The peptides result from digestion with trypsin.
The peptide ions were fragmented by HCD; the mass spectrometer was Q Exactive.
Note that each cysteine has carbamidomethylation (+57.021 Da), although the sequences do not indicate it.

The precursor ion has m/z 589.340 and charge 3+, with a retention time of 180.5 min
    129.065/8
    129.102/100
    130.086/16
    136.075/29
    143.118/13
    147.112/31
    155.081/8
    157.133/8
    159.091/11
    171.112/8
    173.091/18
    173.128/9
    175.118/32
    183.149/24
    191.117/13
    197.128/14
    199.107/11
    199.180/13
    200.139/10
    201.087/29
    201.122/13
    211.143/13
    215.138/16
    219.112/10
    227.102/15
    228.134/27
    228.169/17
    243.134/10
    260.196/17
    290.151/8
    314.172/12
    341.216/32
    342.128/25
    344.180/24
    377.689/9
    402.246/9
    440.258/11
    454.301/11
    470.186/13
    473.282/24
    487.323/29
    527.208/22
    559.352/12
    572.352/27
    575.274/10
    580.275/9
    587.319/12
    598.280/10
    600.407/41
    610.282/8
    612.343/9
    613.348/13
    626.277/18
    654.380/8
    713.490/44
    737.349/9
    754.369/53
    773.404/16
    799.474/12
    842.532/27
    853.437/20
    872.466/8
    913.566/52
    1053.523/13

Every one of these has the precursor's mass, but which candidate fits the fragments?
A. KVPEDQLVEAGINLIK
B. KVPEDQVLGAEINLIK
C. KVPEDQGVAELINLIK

C - KVPEDQGVAELINLIK. b and y ions matched in the spectrum: 5 for A, 5 for B and 12 for C.

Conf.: 0.99
Peaks accounted for: 129.10 [y1-18], 130.09 [y1-17], 147.11 [y1], 211.14 [b2-17], 228.13 [int. GVA], 228.17 [b2], 260.20 [y2], 314.17 [int. AEL], 341.22 [int. LIN], 342.13 [int. PED], 377.69 [b7^2], 454.30 [int. LINL], 470.19 [int. PEDQ], 487.32 [y4], 527.21 [int. PEDQG], 600.41 [y5], 626.28 [int. PEDQGV], 713.49 [y6], 737.35 [b7-17], 754.37 [b7], 842.53 [y7], 853.44 [b8], 913.57 [y8], 1053.52 [b10]